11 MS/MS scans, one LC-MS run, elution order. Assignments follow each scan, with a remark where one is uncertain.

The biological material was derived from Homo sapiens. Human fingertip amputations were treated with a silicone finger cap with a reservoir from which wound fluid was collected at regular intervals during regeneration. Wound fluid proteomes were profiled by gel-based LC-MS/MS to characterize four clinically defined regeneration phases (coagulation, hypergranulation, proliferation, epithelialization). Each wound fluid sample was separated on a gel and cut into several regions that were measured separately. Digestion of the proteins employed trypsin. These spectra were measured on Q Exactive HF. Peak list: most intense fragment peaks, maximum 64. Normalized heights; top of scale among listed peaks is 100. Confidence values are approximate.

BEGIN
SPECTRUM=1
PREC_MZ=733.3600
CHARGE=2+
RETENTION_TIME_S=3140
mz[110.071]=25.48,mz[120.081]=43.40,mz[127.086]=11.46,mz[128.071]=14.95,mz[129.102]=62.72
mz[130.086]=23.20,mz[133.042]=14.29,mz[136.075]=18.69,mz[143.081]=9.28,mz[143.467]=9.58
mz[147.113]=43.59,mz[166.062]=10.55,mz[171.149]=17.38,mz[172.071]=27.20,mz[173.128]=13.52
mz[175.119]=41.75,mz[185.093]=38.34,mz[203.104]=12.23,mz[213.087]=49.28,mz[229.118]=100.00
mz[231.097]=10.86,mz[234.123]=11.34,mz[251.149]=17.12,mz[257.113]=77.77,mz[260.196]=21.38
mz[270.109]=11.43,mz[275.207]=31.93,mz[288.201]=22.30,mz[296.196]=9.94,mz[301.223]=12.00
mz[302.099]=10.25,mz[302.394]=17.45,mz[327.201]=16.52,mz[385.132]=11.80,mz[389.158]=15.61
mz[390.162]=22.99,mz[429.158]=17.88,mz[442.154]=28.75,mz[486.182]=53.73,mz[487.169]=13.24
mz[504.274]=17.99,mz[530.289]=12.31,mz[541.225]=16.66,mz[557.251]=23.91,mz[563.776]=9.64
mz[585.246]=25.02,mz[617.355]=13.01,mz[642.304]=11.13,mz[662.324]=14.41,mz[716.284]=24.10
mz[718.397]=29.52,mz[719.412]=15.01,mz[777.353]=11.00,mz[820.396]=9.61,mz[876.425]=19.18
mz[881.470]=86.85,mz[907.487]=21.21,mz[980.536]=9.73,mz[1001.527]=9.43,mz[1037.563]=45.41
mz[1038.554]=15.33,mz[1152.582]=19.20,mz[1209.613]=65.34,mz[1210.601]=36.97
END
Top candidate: [+26.0157]-TEGDGVYTLNDKK
Confidence: 0.90
Theoretical neutral mass: 1464.7096 Da
Precursor error: -2.9 ppm
Peak labels: 128.071 = b1+, 129.102 = y1-H2O+, 130.086 = y1-NH3+, 136.075 = Imm-Y, 147.113 = y1+, 229.118 = a2+, 257.113 = b2+, 275.207 = y2+, 302.099 = int(EGD), 429.158 = b4+, 486.182 = b5+, 504.274 = y4+, 557.251 = a6+, 585.246 = b6+, 617.355 = y5+, 718.397 = y6+, 881.470 = y7+, 980.536 = y8+, 1037.563 = y9+, 1152.582 = y10+, 1209.613 = y11+

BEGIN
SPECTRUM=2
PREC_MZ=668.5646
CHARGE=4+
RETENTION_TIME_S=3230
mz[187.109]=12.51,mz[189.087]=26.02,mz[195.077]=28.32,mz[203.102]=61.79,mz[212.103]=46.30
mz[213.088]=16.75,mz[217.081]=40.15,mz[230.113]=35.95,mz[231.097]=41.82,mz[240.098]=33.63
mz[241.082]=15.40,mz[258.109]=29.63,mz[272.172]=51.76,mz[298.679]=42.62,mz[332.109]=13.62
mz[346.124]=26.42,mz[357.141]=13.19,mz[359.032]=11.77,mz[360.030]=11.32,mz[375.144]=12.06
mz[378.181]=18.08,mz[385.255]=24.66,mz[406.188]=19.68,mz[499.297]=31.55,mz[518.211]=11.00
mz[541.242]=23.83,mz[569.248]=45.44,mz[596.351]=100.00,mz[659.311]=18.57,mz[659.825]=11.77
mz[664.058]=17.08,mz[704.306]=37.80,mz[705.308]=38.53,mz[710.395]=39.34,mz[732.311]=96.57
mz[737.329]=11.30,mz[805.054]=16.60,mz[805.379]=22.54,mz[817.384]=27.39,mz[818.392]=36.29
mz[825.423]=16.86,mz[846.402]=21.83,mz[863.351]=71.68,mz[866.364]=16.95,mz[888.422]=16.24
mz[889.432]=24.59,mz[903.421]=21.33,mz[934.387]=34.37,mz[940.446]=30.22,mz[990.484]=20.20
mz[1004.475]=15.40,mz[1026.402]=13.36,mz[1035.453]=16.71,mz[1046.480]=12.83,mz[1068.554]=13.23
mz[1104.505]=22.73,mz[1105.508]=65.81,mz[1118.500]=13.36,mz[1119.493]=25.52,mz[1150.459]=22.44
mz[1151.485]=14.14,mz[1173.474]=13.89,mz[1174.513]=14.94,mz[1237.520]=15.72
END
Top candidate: N[+0.9840]TLYLQM[+15.9949]NSLRAEDTAVYYC[+57.0215]AR picked at isotope +2
Confidence: 0.40
Other contenders: something else - 0.60
Peak labels: 189.087 = a2+, 217.081 = b2+, 406.188 = y3+, 569.248 = y4+, 732.311 = y5+, 818.392 = y20+++, 1118.500 = y9+

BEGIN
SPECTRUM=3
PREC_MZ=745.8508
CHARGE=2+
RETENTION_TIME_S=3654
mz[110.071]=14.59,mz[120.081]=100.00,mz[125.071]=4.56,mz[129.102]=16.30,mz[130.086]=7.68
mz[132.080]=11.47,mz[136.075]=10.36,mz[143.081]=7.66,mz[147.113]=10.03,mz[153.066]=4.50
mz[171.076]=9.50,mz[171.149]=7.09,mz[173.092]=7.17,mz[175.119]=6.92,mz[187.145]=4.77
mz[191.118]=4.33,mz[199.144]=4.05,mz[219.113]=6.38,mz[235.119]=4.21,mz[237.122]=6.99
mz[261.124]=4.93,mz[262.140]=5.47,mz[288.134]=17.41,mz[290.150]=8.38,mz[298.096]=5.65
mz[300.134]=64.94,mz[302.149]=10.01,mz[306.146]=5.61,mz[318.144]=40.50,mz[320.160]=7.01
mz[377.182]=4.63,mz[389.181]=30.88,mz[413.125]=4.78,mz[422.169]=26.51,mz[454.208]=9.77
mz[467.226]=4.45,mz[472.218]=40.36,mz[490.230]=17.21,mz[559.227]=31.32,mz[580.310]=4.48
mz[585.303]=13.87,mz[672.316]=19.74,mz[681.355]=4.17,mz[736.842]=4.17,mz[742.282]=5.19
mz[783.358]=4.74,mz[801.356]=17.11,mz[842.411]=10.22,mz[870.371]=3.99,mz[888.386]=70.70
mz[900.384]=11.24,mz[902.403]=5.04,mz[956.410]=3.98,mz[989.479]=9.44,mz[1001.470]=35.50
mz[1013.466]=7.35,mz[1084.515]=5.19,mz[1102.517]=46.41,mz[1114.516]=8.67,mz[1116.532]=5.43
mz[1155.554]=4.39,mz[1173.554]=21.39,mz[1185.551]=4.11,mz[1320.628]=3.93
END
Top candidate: not identified

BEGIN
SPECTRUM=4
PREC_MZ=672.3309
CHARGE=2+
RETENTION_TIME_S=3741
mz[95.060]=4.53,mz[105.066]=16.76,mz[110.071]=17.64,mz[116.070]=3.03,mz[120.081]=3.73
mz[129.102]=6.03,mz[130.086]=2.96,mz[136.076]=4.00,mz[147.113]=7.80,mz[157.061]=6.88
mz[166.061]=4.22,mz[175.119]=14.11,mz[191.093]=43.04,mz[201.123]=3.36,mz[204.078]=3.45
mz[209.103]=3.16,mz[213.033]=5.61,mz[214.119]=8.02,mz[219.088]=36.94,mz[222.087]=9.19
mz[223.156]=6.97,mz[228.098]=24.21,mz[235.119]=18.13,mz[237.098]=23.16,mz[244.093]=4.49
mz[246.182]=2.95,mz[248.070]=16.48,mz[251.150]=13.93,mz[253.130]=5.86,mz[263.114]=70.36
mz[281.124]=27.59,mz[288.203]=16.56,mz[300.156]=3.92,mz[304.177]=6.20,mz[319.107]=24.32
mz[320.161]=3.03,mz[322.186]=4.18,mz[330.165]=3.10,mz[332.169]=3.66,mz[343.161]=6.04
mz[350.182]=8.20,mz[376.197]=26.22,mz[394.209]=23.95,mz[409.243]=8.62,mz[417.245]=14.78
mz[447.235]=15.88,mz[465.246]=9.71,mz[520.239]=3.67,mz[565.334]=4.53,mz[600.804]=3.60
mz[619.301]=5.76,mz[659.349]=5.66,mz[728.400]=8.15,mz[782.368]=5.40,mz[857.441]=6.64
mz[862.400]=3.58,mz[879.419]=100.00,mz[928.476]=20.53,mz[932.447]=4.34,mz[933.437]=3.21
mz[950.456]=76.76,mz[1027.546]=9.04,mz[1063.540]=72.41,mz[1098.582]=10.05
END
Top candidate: [+42.0106]-THLAPYSDELR
Confidence: 0.90
Formula: C59H90N16O20
Theoretical neutral mass: 1342.6517 Da
Precursor error: -3.3 ppm
Source protein: Apolipoprotein A-I (APOA1, P02647)
Peak labels: 110.071 = Imm-H, 116.070 = a1+, 136.076 = Imm-Y, 175.119 = y1+, 223.156 = int(HL-CO), 251.150 = int(HL), 253.130 = a2+, 263.114 = b2-H2O+, 281.124 = b2+, 288.203 = y2+, 322.186 = int(HLA), 376.197 = b3-H2O+, 394.209 = b3+, 417.245 = y3+, 447.235 = b4-H2O+, 465.246 = b4+, 600.804 = y10++, 619.301 = y5+, 782.368 = y6+, 862.400 = y7-NH3+, 879.419 = y7+, 932.447 = y8-H2O+, 933.437 = y8-NH3+, 950.456 = y8+, 1063.540 = y9+

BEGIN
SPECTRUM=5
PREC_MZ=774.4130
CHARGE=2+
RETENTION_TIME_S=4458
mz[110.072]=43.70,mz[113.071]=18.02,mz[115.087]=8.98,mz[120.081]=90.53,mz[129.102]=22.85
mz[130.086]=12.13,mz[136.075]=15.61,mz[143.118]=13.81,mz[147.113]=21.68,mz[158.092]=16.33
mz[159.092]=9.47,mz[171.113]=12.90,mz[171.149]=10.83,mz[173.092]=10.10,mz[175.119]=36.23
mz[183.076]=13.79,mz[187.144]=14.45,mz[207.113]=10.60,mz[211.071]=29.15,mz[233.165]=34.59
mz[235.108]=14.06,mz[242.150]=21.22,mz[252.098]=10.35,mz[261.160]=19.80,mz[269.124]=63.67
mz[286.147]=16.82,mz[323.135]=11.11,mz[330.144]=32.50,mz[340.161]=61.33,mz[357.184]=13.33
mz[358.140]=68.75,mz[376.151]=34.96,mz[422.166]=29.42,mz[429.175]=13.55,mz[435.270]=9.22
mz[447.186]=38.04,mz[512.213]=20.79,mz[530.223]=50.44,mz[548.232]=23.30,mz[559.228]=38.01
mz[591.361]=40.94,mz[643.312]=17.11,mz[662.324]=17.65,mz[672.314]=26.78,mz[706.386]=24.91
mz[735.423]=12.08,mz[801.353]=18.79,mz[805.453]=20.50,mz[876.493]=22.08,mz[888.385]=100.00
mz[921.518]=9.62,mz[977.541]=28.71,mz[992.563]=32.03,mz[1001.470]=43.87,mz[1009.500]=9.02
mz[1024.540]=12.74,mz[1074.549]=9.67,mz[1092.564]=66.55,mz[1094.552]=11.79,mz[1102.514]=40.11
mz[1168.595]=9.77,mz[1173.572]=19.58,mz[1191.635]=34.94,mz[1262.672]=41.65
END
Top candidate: R[+0.9840]QAVDTAVDGVFIR
Confidence: 0.90
Formula: C67H110N20O22
Theoretical neutral mass: 1546.8104 Da
Precursor error: +0.7 ppm
Source protein: Inter-alpha-trypsin inhibitor heavy chain H1 (ITIH1, P19827)
Peak labels: 120.081 = Imm-F, 158.092 = y1-NH3+, 175.119 = y1+, 269.124 = b2-NH3+, 286.147 = b2+, 340.161 = b3-NH3+, 357.184 = b3+, 435.270 = y3+, 591.361 = y5+, 706.386 = y6+, 805.453 = y7+, 876.493 = y8+, 977.541 = y9+, 1074.549 = y10-H2O+, 1092.564 = y10+, 1191.635 = y11+, 1262.672 = y12+

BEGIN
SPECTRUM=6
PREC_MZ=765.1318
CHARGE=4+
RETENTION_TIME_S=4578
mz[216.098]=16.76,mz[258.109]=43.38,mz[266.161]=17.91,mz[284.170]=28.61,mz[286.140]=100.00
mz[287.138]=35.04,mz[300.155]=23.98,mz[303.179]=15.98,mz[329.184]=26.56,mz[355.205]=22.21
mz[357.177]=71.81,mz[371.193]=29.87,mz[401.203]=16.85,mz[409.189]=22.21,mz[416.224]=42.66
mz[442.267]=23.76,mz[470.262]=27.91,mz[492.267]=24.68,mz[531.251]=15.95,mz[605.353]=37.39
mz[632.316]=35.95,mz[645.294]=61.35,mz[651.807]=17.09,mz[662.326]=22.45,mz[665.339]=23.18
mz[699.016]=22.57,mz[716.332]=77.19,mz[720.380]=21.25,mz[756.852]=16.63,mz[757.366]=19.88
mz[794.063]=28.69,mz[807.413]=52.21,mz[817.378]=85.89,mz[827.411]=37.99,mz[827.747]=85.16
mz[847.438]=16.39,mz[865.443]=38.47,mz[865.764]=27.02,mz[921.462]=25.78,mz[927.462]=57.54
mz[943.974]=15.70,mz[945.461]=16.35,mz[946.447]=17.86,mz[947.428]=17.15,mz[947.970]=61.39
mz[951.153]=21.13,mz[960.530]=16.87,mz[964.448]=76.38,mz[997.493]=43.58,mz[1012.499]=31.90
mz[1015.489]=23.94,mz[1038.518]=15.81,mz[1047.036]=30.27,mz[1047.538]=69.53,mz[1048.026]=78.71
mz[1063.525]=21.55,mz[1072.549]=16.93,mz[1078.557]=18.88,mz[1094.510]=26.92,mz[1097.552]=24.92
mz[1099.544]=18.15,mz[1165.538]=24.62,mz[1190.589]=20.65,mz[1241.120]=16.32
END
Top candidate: [+42.0106]-SYWKALGISPFHEHAEVVFTANDSGPR
Confidence: 0.30
Other contenders: SYWK[+42.0106]ALGISPFHEHAEVVFTANDSGPR - 0.10; something else - 0.60
Peak labels for the leading candidate: 300.155 = int(AEV), 409.189 = y8++, 416.224 = y4+, 531.251 = y5+, 645.294 = y6+, 716.332 = y7+, 794.063 = y22+++, 817.378 = y8+, 946.447 = y9-H2O+, 947.428 = y9-NH3+, 964.448 = y9+, 1038.518 = b18-H2O++, 1047.538 = b18++, 1063.525 = y10+, 1190.589 = y22++

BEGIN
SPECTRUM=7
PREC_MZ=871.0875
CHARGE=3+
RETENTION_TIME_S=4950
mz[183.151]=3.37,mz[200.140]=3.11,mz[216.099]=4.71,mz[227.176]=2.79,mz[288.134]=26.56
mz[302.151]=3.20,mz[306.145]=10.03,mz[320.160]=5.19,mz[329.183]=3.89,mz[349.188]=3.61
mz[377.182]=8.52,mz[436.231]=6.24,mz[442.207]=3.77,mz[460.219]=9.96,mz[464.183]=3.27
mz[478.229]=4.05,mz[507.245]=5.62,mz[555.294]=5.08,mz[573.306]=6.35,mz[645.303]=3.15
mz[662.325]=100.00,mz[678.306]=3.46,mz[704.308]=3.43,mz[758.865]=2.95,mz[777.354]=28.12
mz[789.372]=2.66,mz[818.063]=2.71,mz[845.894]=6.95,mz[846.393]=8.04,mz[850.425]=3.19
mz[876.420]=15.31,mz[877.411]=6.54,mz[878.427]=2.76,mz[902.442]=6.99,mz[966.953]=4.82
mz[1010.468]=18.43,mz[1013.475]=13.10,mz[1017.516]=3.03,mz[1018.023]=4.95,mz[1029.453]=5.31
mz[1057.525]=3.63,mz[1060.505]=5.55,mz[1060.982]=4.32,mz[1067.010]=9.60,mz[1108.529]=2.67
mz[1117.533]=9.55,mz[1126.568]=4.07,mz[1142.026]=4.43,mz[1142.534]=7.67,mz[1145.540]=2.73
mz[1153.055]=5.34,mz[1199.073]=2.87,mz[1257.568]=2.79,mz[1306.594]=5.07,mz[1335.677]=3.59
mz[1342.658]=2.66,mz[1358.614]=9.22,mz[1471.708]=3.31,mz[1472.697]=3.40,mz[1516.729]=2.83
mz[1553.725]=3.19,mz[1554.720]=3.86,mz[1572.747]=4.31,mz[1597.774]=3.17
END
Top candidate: GTFSQLSELHC[+57.0215]D[-18.0106]KLHVDPENFR
Confidence: 0.15
Other contenders: GTFSQLS[-18.0106]ELHC[+57.0215]DKLHVDPENFR - 0.10; GTFS[-18.0106]QLSELHC[+57.0215]DKLHVDPENFR - 0.10; something else - 0.65
Peak labels for the leading candidate: 216.099 = int(SQ), 288.134 = b3-H2O+, 306.145 = b3+, 329.183 = int(SQL), 436.231 = y3+, 507.245 = y8++, 645.303 = y5-NH3+, 662.325 = y5+, 777.354 = y6+, 876.420 = y7+, 966.953 = b17-NH3++, 1013.475 = y8+, 1126.568 = y9+, 1145.540 = b20++

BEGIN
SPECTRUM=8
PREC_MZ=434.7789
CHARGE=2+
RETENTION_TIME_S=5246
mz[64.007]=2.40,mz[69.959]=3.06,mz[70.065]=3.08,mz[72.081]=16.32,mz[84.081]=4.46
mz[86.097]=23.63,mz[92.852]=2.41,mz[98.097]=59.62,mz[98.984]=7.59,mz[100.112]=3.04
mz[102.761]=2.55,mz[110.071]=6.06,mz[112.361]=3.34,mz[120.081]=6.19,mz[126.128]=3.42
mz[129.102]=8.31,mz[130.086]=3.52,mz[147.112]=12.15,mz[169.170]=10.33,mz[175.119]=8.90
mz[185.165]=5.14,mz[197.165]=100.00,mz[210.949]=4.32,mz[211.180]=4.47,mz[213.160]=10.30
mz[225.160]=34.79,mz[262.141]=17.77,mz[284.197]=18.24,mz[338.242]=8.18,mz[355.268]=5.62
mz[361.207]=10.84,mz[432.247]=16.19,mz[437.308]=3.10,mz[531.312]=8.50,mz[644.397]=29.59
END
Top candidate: [+26.0157]-VVLVAVDK
Confidence: 0.85
Other contenders: something else - 0.15
Theoretical neutral mass: 867.5430 Da
Precursor error: +0.3 ppm
Source protein: Complement C3 (C3, P01024)
Peak labels: 72.081 = Imm-V, 84.081 = Imm-K-NH3, 86.097 = Imm-L/I, 98.097 = a1+, 129.102 = y1-H2O+, 130.086 = y1-NH3+, 147.112 = y1+, 185.165 = int(VL-CO), 197.165 = a2+, 213.160 = int(VL), 225.160 = b2+, 262.141 = y2+, 284.197 = int(LVA), 338.242 = b3+, 361.207 = y3+, 432.247 = y4+, 437.308 = b4+, 531.312 = y5+, 644.397 = y6+

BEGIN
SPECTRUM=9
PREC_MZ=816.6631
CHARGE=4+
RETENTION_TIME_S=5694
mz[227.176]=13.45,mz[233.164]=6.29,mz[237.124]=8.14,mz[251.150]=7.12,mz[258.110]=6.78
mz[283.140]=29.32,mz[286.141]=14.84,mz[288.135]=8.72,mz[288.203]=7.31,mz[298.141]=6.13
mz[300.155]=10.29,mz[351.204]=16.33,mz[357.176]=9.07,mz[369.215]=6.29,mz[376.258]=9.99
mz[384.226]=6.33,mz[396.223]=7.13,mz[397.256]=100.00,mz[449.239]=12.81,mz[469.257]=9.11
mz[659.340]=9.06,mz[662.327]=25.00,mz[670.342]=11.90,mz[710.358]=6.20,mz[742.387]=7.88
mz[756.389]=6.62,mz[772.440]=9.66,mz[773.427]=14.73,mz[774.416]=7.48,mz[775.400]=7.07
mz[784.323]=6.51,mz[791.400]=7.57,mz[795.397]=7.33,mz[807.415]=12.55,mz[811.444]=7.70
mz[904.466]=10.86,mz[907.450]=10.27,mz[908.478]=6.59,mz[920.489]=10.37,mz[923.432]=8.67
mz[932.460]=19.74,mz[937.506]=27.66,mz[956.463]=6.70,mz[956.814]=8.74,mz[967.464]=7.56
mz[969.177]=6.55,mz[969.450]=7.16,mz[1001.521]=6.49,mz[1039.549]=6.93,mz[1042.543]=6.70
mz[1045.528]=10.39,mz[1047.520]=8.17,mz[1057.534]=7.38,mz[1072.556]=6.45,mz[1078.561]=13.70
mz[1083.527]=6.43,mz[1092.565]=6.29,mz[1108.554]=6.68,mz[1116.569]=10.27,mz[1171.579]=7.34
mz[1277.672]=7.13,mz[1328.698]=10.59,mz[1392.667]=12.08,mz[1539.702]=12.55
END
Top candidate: LLVVYPWTQRFFDSFGN[+0.9840]LSSASAIM[+15.9949]GNPK picked at isotope +1
Confidence: 0.25
Other contenders: LLVVYPWTQRFFDSFGNLSSASAIM[+15.9949]GNPK picked at isotope +2 - 0.10; LLVVYPWTQRFFDSFGNLSSASAIM[+15.9949]GN[+0.9840]PK picked at isotope +1 - 0.05; something else - 0.60
Peak labels for the leading candidate: 227.176 = b2+, 904.466 = y9+, 1171.579 = b20-NH3++

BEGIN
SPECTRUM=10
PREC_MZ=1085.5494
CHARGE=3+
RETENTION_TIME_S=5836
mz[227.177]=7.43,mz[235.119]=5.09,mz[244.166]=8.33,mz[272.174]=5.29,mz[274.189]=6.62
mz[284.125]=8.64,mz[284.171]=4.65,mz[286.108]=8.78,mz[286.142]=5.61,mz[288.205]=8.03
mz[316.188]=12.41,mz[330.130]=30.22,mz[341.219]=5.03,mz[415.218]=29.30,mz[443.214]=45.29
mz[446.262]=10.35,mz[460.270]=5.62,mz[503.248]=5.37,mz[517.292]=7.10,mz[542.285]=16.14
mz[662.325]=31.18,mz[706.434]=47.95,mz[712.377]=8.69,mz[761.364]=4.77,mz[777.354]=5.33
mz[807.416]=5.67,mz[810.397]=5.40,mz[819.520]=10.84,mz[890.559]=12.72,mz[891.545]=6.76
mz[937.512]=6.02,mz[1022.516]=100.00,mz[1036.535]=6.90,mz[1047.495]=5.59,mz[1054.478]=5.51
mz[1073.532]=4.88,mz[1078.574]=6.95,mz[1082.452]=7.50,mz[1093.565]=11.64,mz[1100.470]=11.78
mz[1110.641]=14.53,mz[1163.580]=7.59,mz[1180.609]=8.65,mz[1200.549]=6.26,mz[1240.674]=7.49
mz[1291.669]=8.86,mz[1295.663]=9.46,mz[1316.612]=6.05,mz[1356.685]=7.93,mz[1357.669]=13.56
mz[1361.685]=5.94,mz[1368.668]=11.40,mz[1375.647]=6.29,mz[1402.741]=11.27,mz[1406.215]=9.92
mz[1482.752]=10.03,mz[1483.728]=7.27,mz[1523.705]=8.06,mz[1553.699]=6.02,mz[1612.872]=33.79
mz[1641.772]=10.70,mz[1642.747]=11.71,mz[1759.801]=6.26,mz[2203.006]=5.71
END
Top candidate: [+43.0058]-TTGIVM[+15.9949]DSGDGVTHIVPIYEGYALPHAILR
Confidence: 0.30
Other contenders: something else - 0.70
Peak labels: 288.205 = y2+, 503.248 = int(PIYE), 662.325 = b6+, 706.434 = y6+, 777.354 = b7+, 819.520 = y7+, 890.559 = y8+, 1110.641 = y10+, 1361.685 = y25-H2O++, 1402.741 = y12+, 1612.872 = y14+, 1642.747 = b16+

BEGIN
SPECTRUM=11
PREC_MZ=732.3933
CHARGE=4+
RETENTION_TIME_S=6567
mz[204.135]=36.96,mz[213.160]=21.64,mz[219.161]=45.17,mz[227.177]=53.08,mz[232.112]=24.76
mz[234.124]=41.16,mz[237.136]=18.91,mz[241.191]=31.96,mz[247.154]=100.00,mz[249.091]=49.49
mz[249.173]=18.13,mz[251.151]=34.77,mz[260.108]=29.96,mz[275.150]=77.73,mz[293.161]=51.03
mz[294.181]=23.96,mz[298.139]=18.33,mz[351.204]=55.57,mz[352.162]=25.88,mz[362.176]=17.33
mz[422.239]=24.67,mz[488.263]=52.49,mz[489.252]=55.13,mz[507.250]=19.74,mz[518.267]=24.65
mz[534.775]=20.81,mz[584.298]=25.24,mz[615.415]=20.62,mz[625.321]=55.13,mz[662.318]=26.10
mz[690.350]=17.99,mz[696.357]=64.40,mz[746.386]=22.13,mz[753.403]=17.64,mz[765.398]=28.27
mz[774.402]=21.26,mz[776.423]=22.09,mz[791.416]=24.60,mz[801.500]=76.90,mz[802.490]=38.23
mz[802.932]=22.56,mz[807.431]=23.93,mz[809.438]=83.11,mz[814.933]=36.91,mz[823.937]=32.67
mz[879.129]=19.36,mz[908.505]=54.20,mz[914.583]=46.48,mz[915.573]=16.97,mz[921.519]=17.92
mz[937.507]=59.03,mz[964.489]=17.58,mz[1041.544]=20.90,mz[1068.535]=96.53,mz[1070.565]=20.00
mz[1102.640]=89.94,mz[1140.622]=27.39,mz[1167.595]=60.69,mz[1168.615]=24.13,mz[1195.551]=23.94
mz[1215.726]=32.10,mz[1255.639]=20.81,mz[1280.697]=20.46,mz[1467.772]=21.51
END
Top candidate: [+42.0106]-LHVDPENFRLLGNVLVC[+57.0215]VLAHHFGK
Confidence: 0.85
Other contenders: something else - 0.15
Formula: C134H208N38O34S
Theoretical neutral mass: 2925.5436 Da
Precursor error: +0.2 ppm
Source protein: Hemoglobin subunit beta (HBB, P68871)
Peak labels: 204.135 = y2+, 213.160 = int(VL), 227.177 = int(LL), 232.112 = int(VC[+57.0215]-CO), 237.136 = int(HV), 260.108 = int(VC[+57.0215]), 275.150 = b2-H2O+, 293.161 = b2+, 351.204 = y3+, 352.162 = int(HVD), 488.263 = y4+, 489.252 = b4-H2O+, 507.250 = b4+, 534.775 = y9++, 584.298 = y10++, 625.321 = y5+, 696.357 = y6+, 765.398 = b13-H2O++, 774.402 = b13++, 807.431 = y21+++, 809.438 = y7+, 814.933 = b14-H2O++, 823.937 = b14++, 908.505 = y8+, 1068.535 = y9+, 1167.595 = y10+, 1280.697 = y11+